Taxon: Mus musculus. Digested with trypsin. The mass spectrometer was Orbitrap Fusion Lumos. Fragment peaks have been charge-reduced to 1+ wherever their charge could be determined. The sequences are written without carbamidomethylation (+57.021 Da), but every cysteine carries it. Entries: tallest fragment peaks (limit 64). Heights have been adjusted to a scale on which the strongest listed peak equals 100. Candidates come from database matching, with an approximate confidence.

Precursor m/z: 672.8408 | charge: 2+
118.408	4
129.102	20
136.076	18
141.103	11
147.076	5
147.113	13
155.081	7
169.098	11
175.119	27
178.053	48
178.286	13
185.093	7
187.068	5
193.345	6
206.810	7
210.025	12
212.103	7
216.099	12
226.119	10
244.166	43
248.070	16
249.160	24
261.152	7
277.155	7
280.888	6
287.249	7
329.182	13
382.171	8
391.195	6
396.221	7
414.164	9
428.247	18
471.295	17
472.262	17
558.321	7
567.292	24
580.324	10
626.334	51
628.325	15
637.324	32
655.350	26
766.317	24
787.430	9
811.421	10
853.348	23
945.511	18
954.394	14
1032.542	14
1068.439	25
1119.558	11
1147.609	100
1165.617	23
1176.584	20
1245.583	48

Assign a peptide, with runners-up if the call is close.
  APGSSGTSQGSLAPK [99%]

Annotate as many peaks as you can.
y1 (147.113); y2 (244.166); y8 (787.430); y10 (945.511); y11 (1032.542); y12 (1119.558); y13 (1176.584); y14²⁺ (637.324); b2 (169.098); b3 (226.119); y1-H2O (129.102); y14-H2O²⁺ (628.325); b5-H2O (382.171); a2 (141.103); int. GSLA (329.182)